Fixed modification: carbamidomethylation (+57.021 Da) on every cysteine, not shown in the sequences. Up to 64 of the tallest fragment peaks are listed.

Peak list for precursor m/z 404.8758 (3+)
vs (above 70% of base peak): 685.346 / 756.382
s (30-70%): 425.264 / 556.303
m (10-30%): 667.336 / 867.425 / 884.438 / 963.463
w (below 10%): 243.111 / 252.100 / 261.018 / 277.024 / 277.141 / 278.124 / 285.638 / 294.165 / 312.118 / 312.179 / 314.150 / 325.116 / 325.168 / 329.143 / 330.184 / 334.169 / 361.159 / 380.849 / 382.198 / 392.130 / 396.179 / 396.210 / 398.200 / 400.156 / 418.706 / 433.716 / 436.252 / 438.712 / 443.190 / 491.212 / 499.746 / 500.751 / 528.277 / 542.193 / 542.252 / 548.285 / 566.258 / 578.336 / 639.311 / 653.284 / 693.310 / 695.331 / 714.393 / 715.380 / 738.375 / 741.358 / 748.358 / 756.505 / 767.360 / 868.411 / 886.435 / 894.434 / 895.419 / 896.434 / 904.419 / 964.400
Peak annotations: y2 +HR 312.179, y3 +L 425.264, y4 +M 556.303, y5 +E 685.346, y6 +A 756.382, y7 +Q 884.438, y8++ +N 499.746, b5 528.277, y2-H2O 294.165, y5-H2O 667.336, y5-H2O++ 334.169, y6-H2O 738.375, y7-H2O++ 433.716, b6-H2O 639.311, internal NQ 243.111, internal QAE 329.143, internal NQAE 443.190
Assignment: TLNQAEMLHR
ID confidence: near certain
Mods: none
Molecular formula: C50H85N17O16S
Calculated monoisotopic mass: 1211.6081 Da
Precursor mass error: -2.1 ppm
Bond coverage: 7 of 9
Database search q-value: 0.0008

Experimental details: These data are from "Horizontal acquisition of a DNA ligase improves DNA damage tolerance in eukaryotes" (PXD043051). Sample: Adineta vaga. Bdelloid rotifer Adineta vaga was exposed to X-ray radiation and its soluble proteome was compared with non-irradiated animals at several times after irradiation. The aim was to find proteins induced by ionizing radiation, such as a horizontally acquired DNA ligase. Sample details: material: whole animal soluble protein extract. Enzymatic digestion was performed using trypsin. Spectrometer: timsTOF Pro.